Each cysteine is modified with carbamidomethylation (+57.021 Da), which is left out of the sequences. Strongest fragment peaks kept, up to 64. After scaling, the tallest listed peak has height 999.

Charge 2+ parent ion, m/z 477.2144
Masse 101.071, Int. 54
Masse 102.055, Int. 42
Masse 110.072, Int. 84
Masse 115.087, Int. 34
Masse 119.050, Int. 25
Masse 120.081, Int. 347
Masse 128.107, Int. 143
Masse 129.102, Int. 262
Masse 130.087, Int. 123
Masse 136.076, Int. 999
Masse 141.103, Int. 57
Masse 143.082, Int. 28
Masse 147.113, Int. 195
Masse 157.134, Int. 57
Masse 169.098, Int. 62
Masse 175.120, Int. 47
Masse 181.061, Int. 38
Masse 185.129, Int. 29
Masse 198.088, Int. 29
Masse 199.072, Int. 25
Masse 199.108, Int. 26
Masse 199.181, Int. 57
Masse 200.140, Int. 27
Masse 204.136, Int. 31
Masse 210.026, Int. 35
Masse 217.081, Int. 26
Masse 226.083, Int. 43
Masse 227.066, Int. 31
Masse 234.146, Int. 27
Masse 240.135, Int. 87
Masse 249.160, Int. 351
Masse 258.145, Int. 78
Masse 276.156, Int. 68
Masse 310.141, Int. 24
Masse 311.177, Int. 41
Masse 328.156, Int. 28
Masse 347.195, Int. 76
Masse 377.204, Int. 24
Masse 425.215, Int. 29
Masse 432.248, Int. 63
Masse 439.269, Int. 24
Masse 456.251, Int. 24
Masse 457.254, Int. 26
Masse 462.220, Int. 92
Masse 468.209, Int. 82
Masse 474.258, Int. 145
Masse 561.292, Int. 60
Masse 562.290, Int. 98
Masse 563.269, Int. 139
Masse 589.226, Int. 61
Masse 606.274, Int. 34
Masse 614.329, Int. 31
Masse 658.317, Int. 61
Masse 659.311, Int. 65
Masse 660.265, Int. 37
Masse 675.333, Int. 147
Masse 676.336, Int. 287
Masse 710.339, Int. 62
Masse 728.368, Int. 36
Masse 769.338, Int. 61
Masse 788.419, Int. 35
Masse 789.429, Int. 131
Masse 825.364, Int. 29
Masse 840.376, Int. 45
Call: QDFTDAEK
Estimated probability: 0.99
Calculated monoisotopic mass: 952.4138 Da; Error: +0.5 ppm; Bonds covered: 7 of 7; Source protein: DnaJ-3 (100302617, C7AQZ1); Neutral mass: 952.414 Da; Stretches of unproven order: none
Assignments: a1 at 101.07, immonium E at 102.06, immonium F at 120.08, y1-H2O at 129.10, y1-NH3 at 130.09, y1 at 147.11, b2-H2O at 226.08, b2-NH3 at 227.07, y2-H2O at 258.15, y2 at 276.16, y3 at 347.20, y4 at 462.22, precursor-H2O^2+ at 468.21, y5 at 563.27, b5-H2O at 589.23, b6-H2O at 660.27, y6 at 710.34, y7 at 825.36
Another precursor seems to contribute: YLNSPTEK [z=2] - y3 at 377.20, y4 at 474.26, y5 at 561.29, y6 at 675.33, b6 at 676.34, y7 at 788.42

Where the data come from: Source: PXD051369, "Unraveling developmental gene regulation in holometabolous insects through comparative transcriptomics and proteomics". The sample was prepared from Bombyx mori. Conditions of this sample: material: whole animal; time: pupa, day 3 post-pupation; stage: pupa. Protease for the digest: trypsin. The measurements used Orbitrap Exploris 480 as the mass spectrometer and HCD for fragmentation.